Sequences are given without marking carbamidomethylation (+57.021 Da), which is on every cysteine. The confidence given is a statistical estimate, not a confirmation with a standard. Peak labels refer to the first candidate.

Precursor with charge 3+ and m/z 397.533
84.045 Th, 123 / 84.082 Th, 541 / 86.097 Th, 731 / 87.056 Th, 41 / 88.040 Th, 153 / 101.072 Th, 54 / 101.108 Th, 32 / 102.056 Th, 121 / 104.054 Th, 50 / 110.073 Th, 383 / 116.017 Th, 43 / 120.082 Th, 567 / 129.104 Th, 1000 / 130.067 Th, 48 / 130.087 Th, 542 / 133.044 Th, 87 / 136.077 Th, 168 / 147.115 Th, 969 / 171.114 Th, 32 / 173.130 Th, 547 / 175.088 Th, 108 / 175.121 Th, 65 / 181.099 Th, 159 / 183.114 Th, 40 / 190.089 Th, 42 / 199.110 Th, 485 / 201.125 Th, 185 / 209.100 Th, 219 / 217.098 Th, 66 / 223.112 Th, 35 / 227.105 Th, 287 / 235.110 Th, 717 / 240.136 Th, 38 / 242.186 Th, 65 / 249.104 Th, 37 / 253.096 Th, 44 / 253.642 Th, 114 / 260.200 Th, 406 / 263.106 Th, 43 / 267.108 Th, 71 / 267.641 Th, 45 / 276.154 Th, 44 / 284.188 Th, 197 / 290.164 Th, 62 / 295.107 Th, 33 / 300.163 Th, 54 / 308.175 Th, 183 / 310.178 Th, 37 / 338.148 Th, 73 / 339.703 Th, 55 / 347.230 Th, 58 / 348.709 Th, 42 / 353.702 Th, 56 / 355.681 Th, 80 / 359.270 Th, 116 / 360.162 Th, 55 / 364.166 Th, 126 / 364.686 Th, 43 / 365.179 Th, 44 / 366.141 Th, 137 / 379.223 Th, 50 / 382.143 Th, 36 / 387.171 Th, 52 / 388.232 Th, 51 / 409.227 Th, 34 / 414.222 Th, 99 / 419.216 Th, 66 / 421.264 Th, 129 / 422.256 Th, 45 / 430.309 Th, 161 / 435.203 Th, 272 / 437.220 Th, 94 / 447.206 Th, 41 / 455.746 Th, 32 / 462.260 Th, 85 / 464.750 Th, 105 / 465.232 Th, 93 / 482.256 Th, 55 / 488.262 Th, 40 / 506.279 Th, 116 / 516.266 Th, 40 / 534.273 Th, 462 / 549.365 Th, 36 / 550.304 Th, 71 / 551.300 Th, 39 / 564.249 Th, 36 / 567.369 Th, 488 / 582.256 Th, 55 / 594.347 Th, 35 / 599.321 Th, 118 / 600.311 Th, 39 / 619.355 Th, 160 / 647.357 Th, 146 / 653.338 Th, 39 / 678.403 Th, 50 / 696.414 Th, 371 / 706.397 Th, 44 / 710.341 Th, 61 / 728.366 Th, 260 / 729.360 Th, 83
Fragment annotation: 147.115 (y1), 260.200 (y2), 347.230 (y3), 462.260 (y4), 599.321 (y5), 300.163 (y5++), 728.366 (y6), 364.686 (y6++), 414.222 (y7++), 464.750 (y8++), 263.106 (b2), 129.104 (y1-H2O), 130.087 (y1-NH3), 355.681 (y6-H2O++), 88.040 (a1), 235.110 (a2), 382.143 (int EHD), 84.045 (immonium E-H2O), 84.082 (immonium K-NH3), 86.097 (immonium L/I), 101.108 (immonium K), 102.056 (immonium E), 110.073 (immonium H), 120.082 (immonium F)
Rank 1: DFTVEHDSLK - near certain, 99%
Elemental formula: C52H79N13O19
Calculated monoisotopic mass: 1189.5615 Da
Backbone bonds with an ion: 8 of 9
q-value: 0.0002
Order not shown by the fragments: D1-F2

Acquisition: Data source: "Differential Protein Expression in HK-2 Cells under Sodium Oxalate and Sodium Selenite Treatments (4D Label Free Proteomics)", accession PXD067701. In terms of species, the sample is from Homo sapiens. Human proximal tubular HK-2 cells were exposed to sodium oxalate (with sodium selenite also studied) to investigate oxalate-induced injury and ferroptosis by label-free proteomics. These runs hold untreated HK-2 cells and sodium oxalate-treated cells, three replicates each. Recorded for this sample: strain: HK-2; material: cells. The proteins underwent trypsin digestion. The instrument in this experiment was Q Exactive; ions were fragmented by HCD.